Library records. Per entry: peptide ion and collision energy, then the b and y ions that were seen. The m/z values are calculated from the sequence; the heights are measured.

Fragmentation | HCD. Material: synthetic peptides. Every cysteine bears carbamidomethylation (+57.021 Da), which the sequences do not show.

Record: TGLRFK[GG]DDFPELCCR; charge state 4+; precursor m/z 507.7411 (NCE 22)
(1194.590 3) b9
(1047.522 2) b8
(834.360 6) y6
(767.388 9) b12^2
(737.307 19) y5
(710.846 85) b11^2
(646.325 13) b10^2
(642.970 6) y14^3
(623.963 4) y13^3
(608.264 66) y4
(597.799 78) b9^2
(586.268 3) y12^3
(575.330 4) b5
(524.265 9) b8^2
(511.928 4) b12^3
(495.180 100) y3
(485.211 2) y10^3
(474.233 17) b11^3
(466.751 3) b7^2
(431.219 15) b10^3
(428.262 2) b4
(417.683 35) y6^2
(409.238 2) b6^2
(398.868 6) b9^3
(335.150 15) y2
(304.636 20) y4^2
(273.161 1) b6^3
(248.094 10) y3^2
(175.119 1) y1
(159.076 5) b2

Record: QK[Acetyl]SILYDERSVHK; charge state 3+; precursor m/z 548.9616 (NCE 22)
(890.462 8) b7
(758.910 14) y12^2
(749.886 15) b12^2
(681.357 3) b11^2
(673.857 100) y11^2
(630.341 17) y10^2
(573.799 49) y9^2
(517.257 25) y8^2
(435.725 6) y7^2
(378.212 38) y6^2
(313.690 1) y5^2
(299.171 9) b2
(147.113 11) y1

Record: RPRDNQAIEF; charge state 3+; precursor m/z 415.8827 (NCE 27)
(838.428 2) b7
(540.781 100) b9^2
(525.289 3) b4
(476.260 52) b8^2
(419.718 56) b7^2
(384.199 16) b6^2
(320.170 2) b5^2
(295.129 1) y2
(263.148 2) b4^2
(166.086 42) y1

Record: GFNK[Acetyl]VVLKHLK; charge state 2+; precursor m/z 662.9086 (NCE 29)
(1178.704 18) b10
(1120.720 19) y9
(1065.620 9) b9
(1006.677 28) y8
(836.572 100) y7
(800.466 18) b7
(737.503 96) y6
(687.382 20) b6
(638.435 50) y5
(634.398 20) y10^2
(589.856 38) b10^2
(588.314 26) b5
(560.864 97) y9^2
(533.314 29) b9^2
(525.351 36) y4
(503.842 19) y8^2
(489.246 60) b4
(397.256 69) y3
(319.140 16) b3
(260.197 36) y2
(205.097 16) b2
(147.113 30) y1

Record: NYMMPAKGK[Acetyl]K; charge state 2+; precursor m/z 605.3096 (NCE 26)
(932.506 44) y8
(801.465 54) y7
(670.425 100) y6
(548.288 16) y9^2
(466.756 16) y8^2
(409.154 61) b3
(401.236 4) y7^2
(374.240 8) y3
(278.114 39) b2
(147.113 16) y1

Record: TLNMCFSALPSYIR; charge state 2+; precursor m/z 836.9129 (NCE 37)
(1458.687 10) y12
(1344.644 18) y11
(1213.603 49) y10
(1053.573 62) y9
(906.504 71) y8
(819.472 31) y7
(748.435 30) y6
(635.351 100) y5
(538.298 5) y4
(460.222 7) b4
(451.266 4) y3
(329.182 41) b3
(288.203 5) y2
(215.139 37) b2
(175.119 25) y1

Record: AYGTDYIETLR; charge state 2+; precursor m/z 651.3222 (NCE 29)
(1230.600 2) y10
(1067.537 100) y9
(1010.515 18) y8
(909.468 35) y7
(794.441 31) y6
(671.267 1) b6
(631.377 27) y5
(615.804 5) y10^2
(518.293 24) y4
(508.204 3) b5
(393.177 3) b4
(389.251 10) y3
(292.129 11) b3
(288.203 3) y2
(235.108 29) b2
(175.119 4) y1

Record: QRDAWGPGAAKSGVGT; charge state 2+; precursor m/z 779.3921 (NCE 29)
(1138.575 36) b11
(1010.480 100) b10
(939.443 55) b9
(901.474 27) y11
(868.406 18) b8
(844.452 18) y10
(719.863 27) b15^2
(714.332 55) b6
(691.352 55) b14^2
(657.310 64) b5
(641.818 55) b13^2
(619.341 27) y7
(613.307 55) b12^2
(548.304 27) y6
(471.231 18) b4
(470.225 9) b9^2
(434.707 9) b8^2
(420.209 9) y5
(400.194 27) b3
(285.167 9) b2

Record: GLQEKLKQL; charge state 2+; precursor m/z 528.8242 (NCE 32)
(886.536 60) y7
(797.488 94) b7
(758.477 66) y6
(669.393 100) b6
(629.434 46) y5
(556.309 25) b5
(500.314 35) y8^2
(463.277 81) b8^2
(443.771 59) y7^2
(428.214 52) b4
(388.255 46) y3
(299.171 56) b3
(260.160 33) y2
(171.113 88) b2
(132.102 27) y1

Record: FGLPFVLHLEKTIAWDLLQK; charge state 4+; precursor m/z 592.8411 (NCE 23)
(1026.088 2) y17^2
(904.027 1) y15^2
(873.483 5) y7
(854.493 2) y14^2
(802.446 4) y6
(797.951 2) y13^2
(741.417 23) b19^3
(741.096 19) y19^3
(729.422 2) y12^2
(722.089 12) y18^3
(684.394 100) y17^3
(652.044 2) y16^3
(616.366 2) y5
(318.181 10) b3
(205.097 14) b2

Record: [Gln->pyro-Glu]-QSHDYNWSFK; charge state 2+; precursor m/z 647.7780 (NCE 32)
(1148.443 2) b9
(1096.485 1) y8
(1001.375 10) b8
(959.426 42) y7
(914.343 24) b7
(844.399 30) y6
(728.263 69) b6
(681.336 25) y5
(614.221 39) b5
(592.262 4) y9^2
(567.293 22) y4
(548.746 50) y8^2
(501.191 2) b8^2
(457.675 2) b7^2
(451.157 100) b4
(381.213 56) y3
(364.635 2) b6^2
(336.130 61) b3
(294.181 76) y2
(199.071 2) b2
(147.113 75) y1

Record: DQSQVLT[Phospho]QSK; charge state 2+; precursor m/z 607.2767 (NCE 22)
(1067.441 5) b9
(970.461 100) y8
(883.428 11) y7
(755.370 40) y6
(671.336 17) b6
(656.302 40) y5
(549.763 15) y9^2
(543.217 33) y4
(485.734 5) y8^2
(459.183 14) b4
(362.203 11) y3
(331.125 19) b3
(244.093 85) b2
(234.145 11) y2
(147.113 7) y1

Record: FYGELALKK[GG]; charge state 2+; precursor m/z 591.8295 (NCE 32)
(1035.583 14) y8
(872.520 100) y7
(815.499 15) y6
(794.408 1) b7
(686.456 32) y5
(681.324 1) b6
(610.287 1) b5
(573.372 37) y4
(518.295 4) y8^2
(502.335 25) y3
(497.203 7) b4
(389.251 36) y2
(368.160 15) b3
(311.139 26) b2
(261.156 15) y1